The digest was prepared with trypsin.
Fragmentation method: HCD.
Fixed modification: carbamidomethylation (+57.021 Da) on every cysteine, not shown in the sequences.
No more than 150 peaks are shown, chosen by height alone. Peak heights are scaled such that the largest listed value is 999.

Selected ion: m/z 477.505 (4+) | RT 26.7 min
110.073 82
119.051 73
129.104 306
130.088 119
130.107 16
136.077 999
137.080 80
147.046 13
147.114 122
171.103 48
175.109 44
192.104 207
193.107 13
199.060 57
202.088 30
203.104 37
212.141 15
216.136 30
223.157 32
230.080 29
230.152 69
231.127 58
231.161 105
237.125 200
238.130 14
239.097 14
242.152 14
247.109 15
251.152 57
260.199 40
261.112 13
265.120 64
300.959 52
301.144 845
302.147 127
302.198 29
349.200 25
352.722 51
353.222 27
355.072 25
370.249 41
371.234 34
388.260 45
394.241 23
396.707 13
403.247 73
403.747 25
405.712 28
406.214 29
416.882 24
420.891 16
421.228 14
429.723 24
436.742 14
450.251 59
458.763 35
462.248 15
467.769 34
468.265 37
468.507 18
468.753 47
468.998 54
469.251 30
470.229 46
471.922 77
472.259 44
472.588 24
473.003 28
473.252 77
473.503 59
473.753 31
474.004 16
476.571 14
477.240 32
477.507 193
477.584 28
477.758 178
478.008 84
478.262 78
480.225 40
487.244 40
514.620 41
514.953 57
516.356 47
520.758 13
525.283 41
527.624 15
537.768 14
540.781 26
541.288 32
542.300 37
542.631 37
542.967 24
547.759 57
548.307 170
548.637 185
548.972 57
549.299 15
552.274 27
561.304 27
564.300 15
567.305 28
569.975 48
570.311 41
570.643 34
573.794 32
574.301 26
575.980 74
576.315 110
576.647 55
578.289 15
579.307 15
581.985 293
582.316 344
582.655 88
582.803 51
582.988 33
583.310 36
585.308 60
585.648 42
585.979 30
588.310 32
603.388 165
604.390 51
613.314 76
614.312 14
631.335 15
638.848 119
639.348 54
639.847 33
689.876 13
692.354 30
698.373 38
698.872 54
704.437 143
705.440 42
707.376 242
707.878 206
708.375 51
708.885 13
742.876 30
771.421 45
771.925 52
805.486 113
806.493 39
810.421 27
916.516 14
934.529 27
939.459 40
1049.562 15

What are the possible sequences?
* YTTKHLNDETTSKQIK, probability 99%

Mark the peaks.
- 147.114: y1
- 260.199: y2
- 388.260: y3
- 516.356: y4
- 603.388: y5
- 302.198: y5++
- 704.437: y6
- 352.722: y6++
- 805.486: y7
- 403.247: y7++
- 934.529: y8
- 467.769: y8++
- 1049.562: y9
- 525.283: y9++
- 638.848: y11++
- 707.376: y12++
- 471.922: y12+++
- 771.421: y13++
- 514.620: y13+++
- 548.307: y14+++
- 581.985: y15+++
- 436.742: y15++++
- 265.120: b2
- 487.244: b8++
- 129.104: y1-H2O
- 130.088: y1-NH3
- 370.249: y3-H2O
- 371.234: y3-NH3
- 394.241: y7-H2O++
- 916.516: y8-H2O
- 458.763: y8-H2O++
- 573.794: y10-NH3++
- 698.373: y12-H2O++
- 698.872: y12-NH3++
- 247.109: b2-H2O
- 613.314: b5-H2O
- 237.125: a2
- 473.003: precursor-H2O++++
- 473.252: precursor-NH3++++
- 477.507: precursor++++
- 175.109: int(TT-CO)
- 203.104: int(TT)
- 212.141: int(TK-H2O)
- 216.136: int(SK)
- 223.157: int(HL-CO)
- 230.080: int(ND)
- 230.152: int(TK)
- 242.152: int(QI)
- 251.152: int(HL)
- 468.265: int(TTKH)
- 480.225: int(HLND)
- 110.073: immonium H
- 136.077: immonium Y
- 130.107: y1-H2O isotope
- 137.080: immonium Y isotope
- 238.130: a2 isotope
- 353.222: y6++ isotope
- 403.747: y7++ isotope
- 472.259: y12+++ isotope
- 473.503: precursor-NH3++++ isotope
- 473.753: precursor-NH3++++ 2nd isotope
- 474.004: precursor-NH3++++ 3rd isotope
- 477.758: precursor++++ isotope
- 478.008: precursor++++ 2nd isotope
- 478.262: precursor++++ 3rd isotope
- 514.953: y13+++ isotope
- 548.637: y14+++ isotope
- 548.972: y14+++ 2nd isotope
- 574.301: y10-NH3++ isotope
- 582.316: y15+++ isotope
- 582.655: y15+++ 2nd isotope
- 582.988: y15+++ 3rd isotope
- 604.390: y5 isotope
- 614.312: b5-H2O isotope
- 639.348: y11++ isotope
- 639.847: y11++ 2nd isotope
- 705.440: y6 isotope
- 707.878: y12++ isotope
- 708.375: y12++ 2nd isotope
- 771.925: y13++ isotope
- 806.493: y7 isotope